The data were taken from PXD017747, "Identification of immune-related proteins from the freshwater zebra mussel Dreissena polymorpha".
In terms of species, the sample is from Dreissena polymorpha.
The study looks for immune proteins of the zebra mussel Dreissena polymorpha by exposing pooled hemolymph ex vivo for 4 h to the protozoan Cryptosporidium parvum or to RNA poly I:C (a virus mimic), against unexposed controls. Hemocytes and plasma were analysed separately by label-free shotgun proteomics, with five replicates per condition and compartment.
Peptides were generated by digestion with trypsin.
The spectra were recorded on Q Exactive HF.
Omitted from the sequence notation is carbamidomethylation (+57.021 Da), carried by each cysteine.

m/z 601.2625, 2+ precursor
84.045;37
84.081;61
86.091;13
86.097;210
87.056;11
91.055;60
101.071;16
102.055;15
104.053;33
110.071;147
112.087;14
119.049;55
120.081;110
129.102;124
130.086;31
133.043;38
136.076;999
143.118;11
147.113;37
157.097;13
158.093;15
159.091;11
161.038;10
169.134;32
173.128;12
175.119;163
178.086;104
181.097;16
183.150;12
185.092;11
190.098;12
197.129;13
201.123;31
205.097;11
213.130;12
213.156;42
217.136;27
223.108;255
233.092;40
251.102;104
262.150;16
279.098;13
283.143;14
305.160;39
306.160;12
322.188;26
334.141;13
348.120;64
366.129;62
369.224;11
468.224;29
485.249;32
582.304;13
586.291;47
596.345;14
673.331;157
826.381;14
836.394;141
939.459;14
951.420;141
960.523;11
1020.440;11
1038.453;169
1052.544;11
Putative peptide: YSDYSTYFR (confidence 99%)
Modified residues: none; Molecular formula: C56H72N12O18; Theoretical neutral mass: 1200.5088 Da; Explained intensity: 64%; Backbone bonds with an ion: 7 of 8; Protein: alpha-mannosidase (DPMN_035724, A0A9D4M9P2); Residues: 1184-1192; Taxon: Dreissena polymorpha; Order not fixed by the main ion series: S5-T6
Identified fragments:
84.045;37 "?"
84.081;61 "?"
86.091;13 "?"
86.097;210 "?"
87.056;11 "?"
91.055;60 "?"
101.071;16 "?"
102.055;15 "?"
104.053;33 "?"
110.071;147 "?"
112.087;14 "imm. R-NH3"
119.049;55 "?"
120.081;110 "imm. F"
129.102;124 "?"
130.086;31 "?"
133.043;38 "?"
136.076;999 "imm. Y"
143.118;11 "?"
147.113;37 "?"
157.097;13 "?"
158.093;15 "y1-NH3+"
159.091;11 "?"
161.038;10 "?"
169.134;32 "?"
173.128;12 "?"
175.119;163 "y1+"
178.086;104 "?"
181.097;16 "?"
183.150;12 "?"
185.092;11 "?"
190.098;12 "?"
197.129;13 "?"
201.123;31 "?"
205.097;11 "?"
213.130;12 "?"
213.156;42 "?"
217.136;27 "?"
223.108;255 "a2+"
233.092;40 "b2-H2O+"
251.102;104 "b2+"
262.150;16 "?"
279.098;13 "internal-DY"
283.143;14 "?"
305.160;39 "y2-NH3+"
306.160;12 "?"
322.188;26 "y2+"
334.141;13 "?"
348.120;64 "b3-H2O+"
366.129;62 "b3+"
369.224;11 "?"
468.224;29 "y3-NH3+"
485.249;32 "y3+"
582.304;13 "?"
586.291;47 "?"
596.345;14 "?"
673.331;157 "y5+"
826.381;14 "?"
836.394;141 "y6+"
939.459;14 "?"
951.420;141 "y7+"
960.523;11 "?"
1020.440;11 "y8-H2O+"
1038.453;169 "y8+"
1052.544;11 "?"